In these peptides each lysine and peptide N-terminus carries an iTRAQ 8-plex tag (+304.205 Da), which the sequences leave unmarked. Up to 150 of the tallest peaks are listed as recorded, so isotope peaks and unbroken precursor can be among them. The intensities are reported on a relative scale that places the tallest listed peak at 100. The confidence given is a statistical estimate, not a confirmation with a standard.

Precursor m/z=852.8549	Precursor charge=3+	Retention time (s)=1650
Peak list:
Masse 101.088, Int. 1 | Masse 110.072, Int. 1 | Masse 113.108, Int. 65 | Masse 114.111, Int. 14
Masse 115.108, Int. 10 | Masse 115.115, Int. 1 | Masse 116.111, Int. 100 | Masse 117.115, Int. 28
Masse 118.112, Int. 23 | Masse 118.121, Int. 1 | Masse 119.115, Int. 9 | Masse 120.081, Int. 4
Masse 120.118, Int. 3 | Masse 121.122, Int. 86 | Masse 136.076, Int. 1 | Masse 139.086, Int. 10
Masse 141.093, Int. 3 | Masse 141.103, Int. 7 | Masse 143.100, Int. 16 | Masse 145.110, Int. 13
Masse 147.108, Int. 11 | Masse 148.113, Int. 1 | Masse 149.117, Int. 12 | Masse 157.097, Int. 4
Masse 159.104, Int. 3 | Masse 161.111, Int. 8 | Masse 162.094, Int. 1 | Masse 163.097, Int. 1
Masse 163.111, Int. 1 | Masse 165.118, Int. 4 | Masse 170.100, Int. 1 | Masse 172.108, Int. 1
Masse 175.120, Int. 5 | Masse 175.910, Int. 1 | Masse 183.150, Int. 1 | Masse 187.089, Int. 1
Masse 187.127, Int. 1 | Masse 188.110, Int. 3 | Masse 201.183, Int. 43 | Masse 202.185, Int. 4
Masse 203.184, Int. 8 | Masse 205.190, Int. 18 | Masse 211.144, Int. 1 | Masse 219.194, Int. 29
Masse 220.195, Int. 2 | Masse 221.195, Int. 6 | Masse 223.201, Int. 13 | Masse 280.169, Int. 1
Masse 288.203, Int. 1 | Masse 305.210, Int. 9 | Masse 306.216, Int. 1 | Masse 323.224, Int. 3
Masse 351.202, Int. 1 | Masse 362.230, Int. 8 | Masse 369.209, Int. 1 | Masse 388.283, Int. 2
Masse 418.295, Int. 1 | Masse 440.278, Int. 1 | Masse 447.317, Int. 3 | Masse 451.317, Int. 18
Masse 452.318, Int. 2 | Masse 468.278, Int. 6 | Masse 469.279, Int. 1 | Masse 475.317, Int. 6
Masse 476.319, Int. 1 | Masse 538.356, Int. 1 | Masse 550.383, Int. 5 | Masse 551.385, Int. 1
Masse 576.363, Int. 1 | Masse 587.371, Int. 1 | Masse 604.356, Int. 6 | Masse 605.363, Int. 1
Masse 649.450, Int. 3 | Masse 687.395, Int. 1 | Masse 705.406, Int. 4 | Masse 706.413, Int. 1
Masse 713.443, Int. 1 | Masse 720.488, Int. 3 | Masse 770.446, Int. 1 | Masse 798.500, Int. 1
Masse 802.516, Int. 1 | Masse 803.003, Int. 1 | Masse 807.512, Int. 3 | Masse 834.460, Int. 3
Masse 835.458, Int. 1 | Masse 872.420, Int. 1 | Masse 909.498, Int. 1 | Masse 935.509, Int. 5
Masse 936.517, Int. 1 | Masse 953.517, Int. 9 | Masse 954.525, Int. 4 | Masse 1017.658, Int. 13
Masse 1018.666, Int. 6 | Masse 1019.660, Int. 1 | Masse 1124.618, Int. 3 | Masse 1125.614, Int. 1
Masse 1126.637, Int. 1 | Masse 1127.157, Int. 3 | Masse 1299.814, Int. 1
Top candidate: GLETFTPGKPLSAVVK, probability 99%
Mods: only the fixed ones; Molecular formula: C97[13C]21H198N27[15N]3O31; Monoisotopic mass: 2555.5455 Da; Precursor error: -1.0 ppm; Intensity explained: 63%; Backbone bonds with an ion: 11 of 15; From protein: Aconitate hydratase, mitochondrial (A0A3Q1FFW7); Location: 730-745; Taxon: Acanthochromis polyacanthus
Fragment matches:
mz,ion
116.111,reporter ion
121.122,reporter ion
113.108,reporter ion
117.115,reporter ion
118.112,reporter ion
451.317,y1
114.111,reporter ion
1017.658,y7
115.108,reporter ion
305.210,intact tag
953.517,b6
119.115,reporter ion
362.230,b1
468.278,internal PLSAV
604.356,b3
475.317,b2
1018.666,y7 isotope
550.383,y2
935.509,b6-H2O
705.406,b4
954.525,b6 isotope
807.512,y5
649.450,y3
120.118,reporter ion
447.317,a2
720.488,y4
834.460,b5-H2O
452.318,y1 isotope
936.517,b6-H2O isotope
605.363,b3 isotope
770.446,b9++
118.121,reporter ion
802.516,y10++
706.413,b4 isotope
687.395,b4-H2O
476.319,b2 isotope
115.115,reporter ion
576.363,a3
369.209,internal PLSA
551.385,y2 isotope
306.216,intact tag isotope
835.458,b5-H2O isotope
469.279,internal PLSAV isotope

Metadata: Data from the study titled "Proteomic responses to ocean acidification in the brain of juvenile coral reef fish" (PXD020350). The sample analysed here came from Acanthochromis polyacanthus. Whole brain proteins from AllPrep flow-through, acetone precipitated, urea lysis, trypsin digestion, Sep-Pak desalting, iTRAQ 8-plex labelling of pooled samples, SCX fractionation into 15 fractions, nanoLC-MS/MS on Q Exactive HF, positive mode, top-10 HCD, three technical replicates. Sample conditions: material: whole brain; time: juvenile, 5 weeks old; extract: protein, tryptic peptides, SCX fractionated; mixed channels: control and elevated CO2 (short-term, long-term, inter-generational) for sensitive and tolerant parental phenotypes. The enzyme used for digestion was trypsin. Instrument for these spectra: Q Exactive HF.